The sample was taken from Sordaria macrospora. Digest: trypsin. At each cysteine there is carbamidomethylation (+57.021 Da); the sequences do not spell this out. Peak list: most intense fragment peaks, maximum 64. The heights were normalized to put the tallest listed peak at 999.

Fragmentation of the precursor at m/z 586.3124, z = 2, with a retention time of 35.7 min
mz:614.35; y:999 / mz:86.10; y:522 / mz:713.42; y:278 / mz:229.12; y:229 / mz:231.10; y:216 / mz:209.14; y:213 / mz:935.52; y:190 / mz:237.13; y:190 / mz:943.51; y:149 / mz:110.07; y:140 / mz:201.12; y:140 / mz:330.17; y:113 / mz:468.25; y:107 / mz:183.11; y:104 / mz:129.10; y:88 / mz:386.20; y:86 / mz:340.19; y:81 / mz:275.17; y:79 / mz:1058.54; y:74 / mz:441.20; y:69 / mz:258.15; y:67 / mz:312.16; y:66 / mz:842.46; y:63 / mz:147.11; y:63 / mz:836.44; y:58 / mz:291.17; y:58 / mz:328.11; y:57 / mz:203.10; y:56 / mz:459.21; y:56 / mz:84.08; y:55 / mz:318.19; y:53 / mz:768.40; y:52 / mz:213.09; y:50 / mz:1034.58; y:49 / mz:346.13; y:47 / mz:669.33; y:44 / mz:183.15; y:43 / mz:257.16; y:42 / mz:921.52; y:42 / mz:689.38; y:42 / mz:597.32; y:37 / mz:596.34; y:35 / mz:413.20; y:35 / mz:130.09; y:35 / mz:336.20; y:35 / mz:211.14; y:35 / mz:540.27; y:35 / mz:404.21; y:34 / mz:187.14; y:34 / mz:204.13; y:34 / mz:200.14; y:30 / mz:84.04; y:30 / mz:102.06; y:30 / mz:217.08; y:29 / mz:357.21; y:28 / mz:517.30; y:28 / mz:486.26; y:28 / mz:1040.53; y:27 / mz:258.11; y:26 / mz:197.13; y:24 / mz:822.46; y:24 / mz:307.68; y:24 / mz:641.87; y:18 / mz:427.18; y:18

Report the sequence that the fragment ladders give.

With m/z 586.3124 and charge 2+, the precursor has a neutral mass of 1170.610 Da.

y series, read from the C-terminus, starting from water plus a proton (19.018):
y1 147.11: +128.09 = K
y2 275.17: +128.06 = Q
y3 404.21: +129.04 = E
y4 517.30: +113.09 = L/I
y5 614.35: +97.05 = P
y6 713.42: +99.07 = V
y7 842.46: +129.04 = E
y8 943.51: +101.05 = T
y9 1058.54: +115.03 = D
From the last y ion to the intact peptide (MH+): 113.08 = L/I

b series (read from the N-terminus; start 1.007, a proton):
b2 229.12: +228.11 = maybe D + L/I, or E + V, or M + P; order not shown
b3 330.17: +101.05 = T
b4 459.21: +129.04 = E

LDTEVPLEQK is the matched peptide, and its calculated mass is 1170.613 Da. Telling L from I takes more than these masses.

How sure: 0.99
Explained peaks: {"immonium E-H2O": 84.04, "immonium K-NH3": 84.08, "immonium L/I": 86.10, "immonium E": 102.06, "y1-H2O": 129.10, "y1-NH3": 130.09, "y1": 147.11, "internal PL-CO": 183.15, "internal VP": 197.13, "a2": 201.12, "internal TE-CO": 203.10, "internal PL": 211.14, "internal TE-H2O": 213.09, "internal DT": 217.08, "b2": 229.12, "internal TE": 231.10, "y2-H2O": 257.16, "internal EQ": 258.11, "y2-NH3": 258.15, "y2": 275.17, "y5²⁺": 307.68, "b3-H2O": 312.16, "internal DTE-H2O": 328.11, "b3": 330.17, "internal PLE": 340.19, "internal DTE": 346.13, "y6²⁺": 357.21, "y3-H2O": 386.20, "y3": 404.21, "b4-H2O": 441.20, "b4": 459.21, "internal PLEQ": 468.25, "y4": 517.30, "b5-H2O": 540.27, "y5-H2O": 596.34, "y5-NH3": 597.32, "y5": 614.35, "y6": 713.42, "y7": 842.46, "y8": 943.51, "y9-H2O": 1040.53, "y9": 1058.54}